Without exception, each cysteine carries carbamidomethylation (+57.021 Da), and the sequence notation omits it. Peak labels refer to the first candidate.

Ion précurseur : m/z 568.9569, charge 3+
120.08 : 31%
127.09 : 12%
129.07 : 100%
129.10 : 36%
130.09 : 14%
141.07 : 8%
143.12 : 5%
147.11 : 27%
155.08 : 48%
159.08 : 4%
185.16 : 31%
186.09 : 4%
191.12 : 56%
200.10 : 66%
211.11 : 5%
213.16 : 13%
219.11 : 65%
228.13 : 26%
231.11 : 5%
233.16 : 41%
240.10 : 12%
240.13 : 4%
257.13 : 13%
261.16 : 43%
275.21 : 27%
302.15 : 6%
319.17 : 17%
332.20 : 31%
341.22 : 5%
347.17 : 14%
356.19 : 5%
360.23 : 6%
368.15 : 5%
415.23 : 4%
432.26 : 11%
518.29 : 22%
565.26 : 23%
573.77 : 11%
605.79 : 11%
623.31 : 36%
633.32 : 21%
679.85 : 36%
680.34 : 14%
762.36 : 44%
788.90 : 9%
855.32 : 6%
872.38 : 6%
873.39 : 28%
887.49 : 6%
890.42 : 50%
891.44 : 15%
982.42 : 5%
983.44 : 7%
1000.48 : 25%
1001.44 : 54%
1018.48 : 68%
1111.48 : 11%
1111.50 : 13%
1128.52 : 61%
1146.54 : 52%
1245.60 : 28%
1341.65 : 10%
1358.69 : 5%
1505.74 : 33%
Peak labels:
| m/z | ion |
|---|---|
| 147.11 | y1 |
| 275.21 | y2 |
| 518.29 | y4 |
| 633.32 | y5 |
| 762.36 | y6 |
| 890.42 | y7 |
| 1018.48 | y8 |
| 1146.54 | y9 |
| 573.77 | y9(2+) |
| 1245.60 | y10 |
| 623.31 | y10(2+) |
| 1358.69 | y11 |
| 679.85 | y11(2+) |
| 788.90 | y13(2+) |
| 129.07 | b2 |
| 200.10 | b3 |
| 347.17 | b4 |
| 129.10 | y1-H2O |
| 130.09 | y1-NH3 |
| 873.39 | y7-NH3 |
| 1000.48 | y8-H2O |
| 1128.52 | y9-H2O |
| 565.26 | y9-NH3(2+) |
| 1341.65 | y11-NH3 |
| 319.17 | a4 |
| 185.16 | LV-CO internal |
| 191.12 | AF-CO internal |
| 213.16 | LV internal |
| 219.11 | AF internal |
| 228.13 | VQ internal |
| 233.16 | FL-CO internal |
| 257.13 | QQ internal |
| 261.16 | FL internal |
| 332.20 | AFL internal |
| 341.22 | LVQ internal |
| 356.19 | VQQ internal |
| 360.23 | FLV internal |
Ranking:
1) GAAFLVQQQEDNEKK [almost certain]
Modifications: none
Molecular formula: C73H117N21O26
Error: +0.6 ppm
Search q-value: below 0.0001
From protein: Hydantoinase (SMACR_01476, A0A8S8ZRW5)
Residues whose order the peaks leave open: G1-A2, N12-E13

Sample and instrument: Taxonomy: Sordaria macrospora. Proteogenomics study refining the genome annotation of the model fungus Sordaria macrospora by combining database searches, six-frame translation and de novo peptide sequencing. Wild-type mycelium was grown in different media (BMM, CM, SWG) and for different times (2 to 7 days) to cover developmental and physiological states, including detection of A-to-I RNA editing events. Experimental condition: strain: R19027 (wild type); genotype: wild type; genome: PRJNA391581; material: mycelium; time: 7 days; medium: BMM liquid medium; method: trypsin digestion, pH 8. Proteins were proteolysed with trypsin.